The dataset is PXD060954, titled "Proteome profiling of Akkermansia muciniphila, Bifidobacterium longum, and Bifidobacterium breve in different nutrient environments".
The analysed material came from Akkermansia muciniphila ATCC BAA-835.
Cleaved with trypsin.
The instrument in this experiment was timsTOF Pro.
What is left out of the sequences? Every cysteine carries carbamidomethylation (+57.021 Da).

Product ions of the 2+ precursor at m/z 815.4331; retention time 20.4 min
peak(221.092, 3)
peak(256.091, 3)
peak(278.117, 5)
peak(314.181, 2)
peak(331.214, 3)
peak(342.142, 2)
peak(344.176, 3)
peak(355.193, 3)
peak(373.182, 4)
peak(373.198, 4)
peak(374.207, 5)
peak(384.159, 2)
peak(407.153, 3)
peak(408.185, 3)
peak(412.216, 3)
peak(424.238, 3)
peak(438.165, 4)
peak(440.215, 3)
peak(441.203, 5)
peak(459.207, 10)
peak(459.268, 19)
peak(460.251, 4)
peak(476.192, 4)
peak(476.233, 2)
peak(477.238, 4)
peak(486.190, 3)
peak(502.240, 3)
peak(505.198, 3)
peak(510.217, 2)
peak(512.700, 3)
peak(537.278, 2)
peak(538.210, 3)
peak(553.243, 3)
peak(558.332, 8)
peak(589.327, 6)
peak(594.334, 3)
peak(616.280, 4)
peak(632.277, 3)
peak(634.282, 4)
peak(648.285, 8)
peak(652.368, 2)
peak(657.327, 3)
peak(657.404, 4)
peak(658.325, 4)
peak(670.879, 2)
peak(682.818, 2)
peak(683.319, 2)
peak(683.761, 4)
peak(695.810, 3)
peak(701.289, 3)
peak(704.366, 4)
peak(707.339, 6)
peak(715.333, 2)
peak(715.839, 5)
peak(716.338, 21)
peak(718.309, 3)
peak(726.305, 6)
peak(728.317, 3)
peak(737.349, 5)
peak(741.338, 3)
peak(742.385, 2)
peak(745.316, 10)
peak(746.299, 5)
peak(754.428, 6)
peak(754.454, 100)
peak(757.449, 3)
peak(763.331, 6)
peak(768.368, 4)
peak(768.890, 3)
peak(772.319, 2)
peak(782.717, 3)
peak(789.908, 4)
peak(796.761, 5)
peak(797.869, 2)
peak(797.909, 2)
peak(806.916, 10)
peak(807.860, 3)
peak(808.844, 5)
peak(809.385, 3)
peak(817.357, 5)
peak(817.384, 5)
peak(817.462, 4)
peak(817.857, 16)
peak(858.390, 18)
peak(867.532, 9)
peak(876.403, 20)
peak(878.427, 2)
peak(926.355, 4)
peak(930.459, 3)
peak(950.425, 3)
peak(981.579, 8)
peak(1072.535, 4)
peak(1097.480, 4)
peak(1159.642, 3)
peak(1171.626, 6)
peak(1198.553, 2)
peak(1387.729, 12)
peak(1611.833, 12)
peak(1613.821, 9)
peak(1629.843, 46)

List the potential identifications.
EIESW[Trp->Kynurenin]NLPVVQGVR 0.90

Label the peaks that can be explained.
[(314.181, "y3-NH3"), (331.214, "y3"), (344.176, "a3"), (407.153, "int ESW[Trp->Kynurenin]"), (441.203, "b4-H2O"), (459.207, "b4"), (459.268, "y4"), (558.332, "y5"), (657.404, "y6"), (742.385, "y13-NH3++"), (745.316, "b6-H2O"), (746.299, "b6-NH3"), (754.454, "y7"), (763.331, "b6"), (806.916, "precursor-NH3++"), (858.390, "b7-H2O"), (867.532, "y8"), (876.403, "b7"), (981.579, "y9"), (1072.535, "b9"), (1387.729, "y12")]

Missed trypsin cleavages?
None were missed.

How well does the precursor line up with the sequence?
Calculated m/z 815.4334 implies an error of -0.4 ppm.